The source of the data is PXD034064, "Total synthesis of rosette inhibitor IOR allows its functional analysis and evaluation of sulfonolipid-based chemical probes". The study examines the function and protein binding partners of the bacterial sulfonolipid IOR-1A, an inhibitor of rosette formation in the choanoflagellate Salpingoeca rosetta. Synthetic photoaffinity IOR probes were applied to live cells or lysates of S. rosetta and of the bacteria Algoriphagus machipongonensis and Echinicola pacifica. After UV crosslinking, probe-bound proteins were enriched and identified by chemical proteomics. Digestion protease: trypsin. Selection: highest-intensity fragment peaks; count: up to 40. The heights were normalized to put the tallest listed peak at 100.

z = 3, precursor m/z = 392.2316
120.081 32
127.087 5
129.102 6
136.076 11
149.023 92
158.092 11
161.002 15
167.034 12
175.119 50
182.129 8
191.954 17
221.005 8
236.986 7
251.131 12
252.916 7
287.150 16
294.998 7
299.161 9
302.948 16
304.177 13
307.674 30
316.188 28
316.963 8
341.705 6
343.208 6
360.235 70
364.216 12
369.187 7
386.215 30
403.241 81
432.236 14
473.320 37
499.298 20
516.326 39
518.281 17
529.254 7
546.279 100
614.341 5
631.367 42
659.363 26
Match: FRQNLLGK[Carbamyl]R, good, 85%
Precursor mass error: -0.1 ppm
Share of listed intensity explained: 54%
Backbone bonds with an ion: 7 of 8
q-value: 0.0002
Fragment matches: 120.081 = immonium F | 158.092 = y1-NH3 | 175.119 = y1 | 287.150 = b2-NH3 | 304.177 = b2 | 343.208 = y8(3+) | 386.215 = y3-NH3 | 403.241 = y3 | 432.236 = b3 | 499.298 = y4-NH3 | 516.326 = y4 | 518.281 = a4 | 529.254 = b4-NH3 | 546.279 = b4 | 631.367 = a5 | 659.363 = b5